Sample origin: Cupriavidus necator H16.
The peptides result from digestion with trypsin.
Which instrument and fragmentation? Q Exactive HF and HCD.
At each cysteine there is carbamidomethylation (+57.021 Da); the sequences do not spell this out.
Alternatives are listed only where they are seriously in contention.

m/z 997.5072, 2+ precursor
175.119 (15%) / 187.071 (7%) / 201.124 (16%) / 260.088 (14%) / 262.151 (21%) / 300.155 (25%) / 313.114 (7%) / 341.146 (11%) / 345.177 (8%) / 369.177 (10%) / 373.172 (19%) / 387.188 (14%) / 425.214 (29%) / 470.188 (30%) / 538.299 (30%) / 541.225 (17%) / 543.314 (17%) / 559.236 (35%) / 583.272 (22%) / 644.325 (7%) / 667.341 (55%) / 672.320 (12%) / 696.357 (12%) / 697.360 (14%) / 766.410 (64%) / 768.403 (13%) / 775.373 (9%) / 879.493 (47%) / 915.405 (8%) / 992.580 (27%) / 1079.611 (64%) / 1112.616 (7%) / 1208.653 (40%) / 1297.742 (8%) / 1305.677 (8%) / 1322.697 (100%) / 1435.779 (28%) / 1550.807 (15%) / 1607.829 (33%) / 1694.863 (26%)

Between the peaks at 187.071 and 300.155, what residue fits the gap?
The separation is 113.084, consistent with leucine or isoleucine (L/I) at residue mass 113.084.

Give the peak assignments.
- y1 +R, 175.119
- y2 +S, 262.151
- y3 +Y, 425.214
- y4 +L, 538.299
- y5 +E, 667.341
- y6 +V, 766.410
- y7 +I, 879.493
- y8 +L, 992.580
- y9 +S, 1079.611
- y10 +E, 1208.653
- y11 +N, 1322.697
- y12 +I, 1435.779
- y13 +D, 1550.807
- y14 +G, 1607.829
- y15 +S, 1694.863
- b2 +AD, 187.071
- b3 +I, 300.155
- b4 +S, 387.188
- b6 +GD, 559.236
- b7 +I, 672.320
- b9 +NE, 915.405
- y11-NH3, 1305.677
- b4-H2O, 369.177
- b6-H2O, 541.225
- a7, 644.325
- internal-IS, 201.124
- internal-SGD, 260.088
- internal-DISG, 373.172

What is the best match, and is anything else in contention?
{"ADISGDINESLIVELYSR": "99%"}

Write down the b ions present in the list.
b2, b3, b4, b6, b7 and b9.

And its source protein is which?
Small ribosomal subunit protein uS4 (rpsD, Q0K644), residues 190 to 207.